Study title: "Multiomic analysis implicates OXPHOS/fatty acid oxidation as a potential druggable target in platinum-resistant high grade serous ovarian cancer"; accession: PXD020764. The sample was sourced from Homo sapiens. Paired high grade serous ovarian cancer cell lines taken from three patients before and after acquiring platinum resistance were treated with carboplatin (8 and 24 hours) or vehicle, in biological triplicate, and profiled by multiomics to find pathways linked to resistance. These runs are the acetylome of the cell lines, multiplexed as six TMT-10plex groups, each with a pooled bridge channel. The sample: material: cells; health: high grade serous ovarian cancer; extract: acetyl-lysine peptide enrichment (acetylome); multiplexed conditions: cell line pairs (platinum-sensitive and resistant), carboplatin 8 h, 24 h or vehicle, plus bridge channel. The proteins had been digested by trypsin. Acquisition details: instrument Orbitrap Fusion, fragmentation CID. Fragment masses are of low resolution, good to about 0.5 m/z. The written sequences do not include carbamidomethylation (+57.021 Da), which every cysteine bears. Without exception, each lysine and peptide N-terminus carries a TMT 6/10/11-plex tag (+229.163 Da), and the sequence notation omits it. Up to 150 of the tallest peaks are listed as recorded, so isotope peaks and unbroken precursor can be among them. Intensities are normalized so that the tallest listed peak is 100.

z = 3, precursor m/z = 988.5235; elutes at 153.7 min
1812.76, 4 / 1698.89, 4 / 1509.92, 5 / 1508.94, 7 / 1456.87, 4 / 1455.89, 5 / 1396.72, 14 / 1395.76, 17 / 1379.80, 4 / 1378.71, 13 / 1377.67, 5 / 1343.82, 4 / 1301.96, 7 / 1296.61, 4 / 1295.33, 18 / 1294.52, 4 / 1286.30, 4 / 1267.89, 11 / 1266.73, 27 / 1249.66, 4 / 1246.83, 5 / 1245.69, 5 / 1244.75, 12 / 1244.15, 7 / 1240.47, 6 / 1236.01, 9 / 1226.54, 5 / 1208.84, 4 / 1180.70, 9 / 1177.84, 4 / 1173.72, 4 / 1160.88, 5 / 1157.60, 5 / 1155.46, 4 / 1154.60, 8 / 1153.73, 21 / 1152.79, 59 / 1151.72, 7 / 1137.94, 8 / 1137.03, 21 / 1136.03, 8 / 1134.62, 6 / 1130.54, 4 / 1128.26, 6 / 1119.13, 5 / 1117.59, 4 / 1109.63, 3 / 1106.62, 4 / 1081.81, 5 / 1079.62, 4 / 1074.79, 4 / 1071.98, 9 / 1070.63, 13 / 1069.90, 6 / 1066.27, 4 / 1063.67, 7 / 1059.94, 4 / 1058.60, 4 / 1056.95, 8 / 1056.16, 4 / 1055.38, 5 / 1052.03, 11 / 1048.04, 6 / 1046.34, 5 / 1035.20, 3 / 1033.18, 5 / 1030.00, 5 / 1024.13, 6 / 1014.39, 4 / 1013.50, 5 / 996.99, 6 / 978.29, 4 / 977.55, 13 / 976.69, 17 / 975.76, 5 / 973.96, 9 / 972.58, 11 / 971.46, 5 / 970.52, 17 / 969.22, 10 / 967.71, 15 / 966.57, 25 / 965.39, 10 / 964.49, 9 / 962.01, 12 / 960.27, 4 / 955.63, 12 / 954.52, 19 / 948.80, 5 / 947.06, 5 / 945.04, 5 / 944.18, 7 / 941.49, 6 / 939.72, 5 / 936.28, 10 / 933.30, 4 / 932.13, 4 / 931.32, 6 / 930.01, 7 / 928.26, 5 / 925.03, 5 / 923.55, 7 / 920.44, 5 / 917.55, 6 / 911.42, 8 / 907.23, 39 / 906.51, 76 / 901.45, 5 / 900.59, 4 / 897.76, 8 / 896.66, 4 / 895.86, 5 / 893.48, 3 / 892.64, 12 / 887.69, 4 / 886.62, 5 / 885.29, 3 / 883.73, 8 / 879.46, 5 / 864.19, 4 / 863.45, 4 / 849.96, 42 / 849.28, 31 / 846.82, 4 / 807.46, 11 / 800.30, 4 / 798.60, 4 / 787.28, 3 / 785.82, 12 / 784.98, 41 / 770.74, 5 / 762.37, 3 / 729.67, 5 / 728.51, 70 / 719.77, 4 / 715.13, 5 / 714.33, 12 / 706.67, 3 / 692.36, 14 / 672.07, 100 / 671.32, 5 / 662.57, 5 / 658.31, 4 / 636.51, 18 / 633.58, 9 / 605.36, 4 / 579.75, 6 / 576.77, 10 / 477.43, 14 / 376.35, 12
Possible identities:
1. NHMWIFVNALIENPTFDSQTK 99%
PTMs: only the fixed ones | Molecular formula: C130[13C]8H209N31[15N]2O37S | Theoretical neutral mass: 2962.5417 Da | Mass error: +2.4 ppm | Cleavages seen: 15 of 20 | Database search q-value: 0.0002 | Organism: Homo sapiens | Observed mass: 2962.549 Da
Peaks accounted for:
672.07	b9++
906.51	b13++
728.51	b10++
1152.79	y8+
784.98	b11++
849.28	b12++
1266.73	y9+
1137.03	b17++
1153.73	y8+ M+1
954.52	y6+
636.51	b8++
1395.76	y10+
477.43	y2+
692.36	y4+
1396.72	y10+ M+1
1378.71	y10-NH3+
955.63	y6+ M+1
376.35	y1+
1267.89	y9+ M+1
807.46	y5+
1244.15	b19++
1508.94	y11+
1134.62	y8-H2O+
1157.60	b7+
1509.92	y11+ M+1
1455.89	b10+
1379.80	y10-NH3+ M+1
798.60	b4+
605.36	y3+
1249.66	y9-NH3+
1456.87	b10+ M+1
1058.60	b6+